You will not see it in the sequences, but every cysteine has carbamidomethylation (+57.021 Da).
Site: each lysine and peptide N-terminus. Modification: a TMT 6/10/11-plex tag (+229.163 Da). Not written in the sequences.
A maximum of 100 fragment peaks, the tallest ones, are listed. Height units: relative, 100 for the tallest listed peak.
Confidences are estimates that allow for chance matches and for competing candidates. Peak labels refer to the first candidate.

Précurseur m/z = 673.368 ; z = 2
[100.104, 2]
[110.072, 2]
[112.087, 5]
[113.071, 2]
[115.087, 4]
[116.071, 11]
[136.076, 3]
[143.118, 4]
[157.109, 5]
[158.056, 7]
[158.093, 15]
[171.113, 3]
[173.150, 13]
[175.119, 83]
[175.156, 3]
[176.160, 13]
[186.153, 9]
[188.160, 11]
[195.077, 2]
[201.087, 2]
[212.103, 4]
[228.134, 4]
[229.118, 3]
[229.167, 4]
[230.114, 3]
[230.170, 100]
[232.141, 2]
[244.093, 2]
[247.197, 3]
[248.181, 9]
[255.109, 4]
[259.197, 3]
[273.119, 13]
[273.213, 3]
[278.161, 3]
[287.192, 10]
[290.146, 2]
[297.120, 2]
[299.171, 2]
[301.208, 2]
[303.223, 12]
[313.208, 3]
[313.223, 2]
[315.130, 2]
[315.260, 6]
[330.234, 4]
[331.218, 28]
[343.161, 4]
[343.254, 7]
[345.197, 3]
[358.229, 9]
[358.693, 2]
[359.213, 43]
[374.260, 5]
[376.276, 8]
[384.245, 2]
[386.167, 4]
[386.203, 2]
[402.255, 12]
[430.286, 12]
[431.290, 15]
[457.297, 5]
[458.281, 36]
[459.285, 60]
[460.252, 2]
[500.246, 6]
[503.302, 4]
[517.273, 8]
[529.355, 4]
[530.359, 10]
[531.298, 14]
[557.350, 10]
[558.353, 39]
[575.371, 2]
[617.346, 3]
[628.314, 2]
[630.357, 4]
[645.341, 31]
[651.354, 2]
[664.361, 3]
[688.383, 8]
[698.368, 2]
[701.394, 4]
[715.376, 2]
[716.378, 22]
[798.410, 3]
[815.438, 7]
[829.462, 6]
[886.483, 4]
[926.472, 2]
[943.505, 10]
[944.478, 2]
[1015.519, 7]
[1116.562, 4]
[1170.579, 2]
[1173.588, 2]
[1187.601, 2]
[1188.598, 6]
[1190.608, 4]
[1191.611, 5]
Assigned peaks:
y1 +R: 175.12
y2 +D: 290.15
y4 +GI: 460.25
y5 +G: 517.27
y6 +I: 630.36
y7 +A: 701.39
y8 +N: 815.44
y9 +E: 944.48
y10 +A: 1015.52
b1 +T: 331.22
b2 +A: 402.26
b3 +E: 531.30
b4 +N: 645.34
b5 +A: 716.38
b6 +I: 829.46
b7 +G: 886.48
b8 +G: 943.51
y1-H2O: 157.11
y1-NH3: 158.09
y2-NH3: 273.12
y3-NH3: 386.20
y5-NH3: 500.25
y8-NH3: 798.41
b2-H2O: 384.25
b4-NH3: 628.31
b5-H2O: 698.37
b8-NH3: 926.47
a1: 303.22
a2: 374.26
a3: 503.30
a4: 617.35
a5: 688.38
parent-H2O 2+: 664.36
internal IGG: 228.13
internal AEN-H2O: 297.12
internal NAI: 299.17
internal AEN: 315.13
internal GGID: 343.16
internal AENA: 386.17
R-NH3 immonium: 112.09
intact tag: 230.17
ID: TAENAIGGIDR
Assignment confidence: 99%
Elemental formula: C53[13C]4H97N16[15N]O20
Monoisotopic mass: 1344.7200 Da
Intensity explained: 50%
Backbone bonds with an ion: 10 of 10
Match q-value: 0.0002
Measured neutral mass: 1344.721 Da
Stretches of unproven order: none

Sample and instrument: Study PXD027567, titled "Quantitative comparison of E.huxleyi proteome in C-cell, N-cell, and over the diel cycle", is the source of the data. Organism: Emiliania huxleyi. Proteins were digested with trypsin. The instrument was Q Exactive HF, and the fragmentation method was HCD.